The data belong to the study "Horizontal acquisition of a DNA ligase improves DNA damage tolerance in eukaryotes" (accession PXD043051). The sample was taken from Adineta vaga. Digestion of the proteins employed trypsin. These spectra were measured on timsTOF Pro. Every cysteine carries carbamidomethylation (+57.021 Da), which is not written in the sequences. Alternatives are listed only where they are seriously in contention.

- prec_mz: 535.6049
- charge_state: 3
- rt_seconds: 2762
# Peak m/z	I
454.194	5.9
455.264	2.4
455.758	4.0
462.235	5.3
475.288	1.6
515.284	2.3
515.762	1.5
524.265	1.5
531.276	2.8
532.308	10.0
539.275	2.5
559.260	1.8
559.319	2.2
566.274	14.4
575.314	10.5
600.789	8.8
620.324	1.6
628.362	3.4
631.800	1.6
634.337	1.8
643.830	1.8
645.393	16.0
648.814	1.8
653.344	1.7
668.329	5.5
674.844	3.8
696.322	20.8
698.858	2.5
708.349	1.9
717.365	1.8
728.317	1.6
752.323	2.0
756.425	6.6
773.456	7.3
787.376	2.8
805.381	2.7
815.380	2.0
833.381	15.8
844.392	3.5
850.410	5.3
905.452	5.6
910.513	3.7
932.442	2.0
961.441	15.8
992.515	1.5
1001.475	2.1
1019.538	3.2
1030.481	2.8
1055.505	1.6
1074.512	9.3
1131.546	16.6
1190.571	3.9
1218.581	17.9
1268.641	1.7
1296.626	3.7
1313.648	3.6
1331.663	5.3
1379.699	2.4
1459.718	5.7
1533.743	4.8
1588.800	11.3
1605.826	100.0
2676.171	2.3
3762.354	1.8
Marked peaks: y4 462.235, y5 575.314, y8 905.452, y13 1533.743, b7 787.376, b8 844.392, b9 1030.481, y12-NH3^2 708.349
Candidates:
1. ATYNHLSGWLTDAR, probability 90%
Chemical formula: C71H105N21O22 | Precursor mass error: +11.6 ppm | Share of listed intensity explained: 9% | Backbone bonds with an ion: 6 of 13 | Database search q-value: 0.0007